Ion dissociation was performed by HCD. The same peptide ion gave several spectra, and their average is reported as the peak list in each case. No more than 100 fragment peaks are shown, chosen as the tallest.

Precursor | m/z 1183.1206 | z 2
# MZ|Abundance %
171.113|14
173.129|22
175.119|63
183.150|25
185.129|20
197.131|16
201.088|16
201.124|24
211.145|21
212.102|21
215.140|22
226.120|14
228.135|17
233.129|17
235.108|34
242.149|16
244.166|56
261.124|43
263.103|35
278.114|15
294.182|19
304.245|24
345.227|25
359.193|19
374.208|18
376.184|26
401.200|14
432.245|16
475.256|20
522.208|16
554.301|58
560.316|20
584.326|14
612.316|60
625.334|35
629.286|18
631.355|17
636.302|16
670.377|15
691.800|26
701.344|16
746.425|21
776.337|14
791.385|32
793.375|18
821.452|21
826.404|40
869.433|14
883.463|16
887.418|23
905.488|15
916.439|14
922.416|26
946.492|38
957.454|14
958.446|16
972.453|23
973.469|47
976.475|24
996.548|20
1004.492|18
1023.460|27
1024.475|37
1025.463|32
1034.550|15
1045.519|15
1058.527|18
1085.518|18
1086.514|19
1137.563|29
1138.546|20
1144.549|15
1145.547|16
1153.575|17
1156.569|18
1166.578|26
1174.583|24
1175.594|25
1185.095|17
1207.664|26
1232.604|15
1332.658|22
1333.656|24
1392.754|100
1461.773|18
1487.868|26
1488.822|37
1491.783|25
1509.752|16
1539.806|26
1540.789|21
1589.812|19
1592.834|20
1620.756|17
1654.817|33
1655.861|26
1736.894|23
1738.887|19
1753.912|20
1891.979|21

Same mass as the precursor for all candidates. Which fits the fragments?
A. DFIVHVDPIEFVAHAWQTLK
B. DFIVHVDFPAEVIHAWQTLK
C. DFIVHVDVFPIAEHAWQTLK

B, which is DFIVHVDFPAEVIHAWQTLK. Count the b and y ions that match: 10 for A, 13 for B and 10 for C.

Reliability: 99%
Fragment matches: y6+ (746.425), y7+ (883.463), y8+ (996.548), y12+ (1392.754), y13+ (1539.806), y14+ (1654.817), y15+ (1753.912), b2+ (263.103), b3+ (376.184), b4+ (475.256), b5+ (612.316), b7+ (826.404), b8+ (973.469), y10-NH3+ (1207.664), y15-NH3+ (1736.894), a2+ (235.108), prec-NH3++ (1174.583), y13+ isotope (1540.789)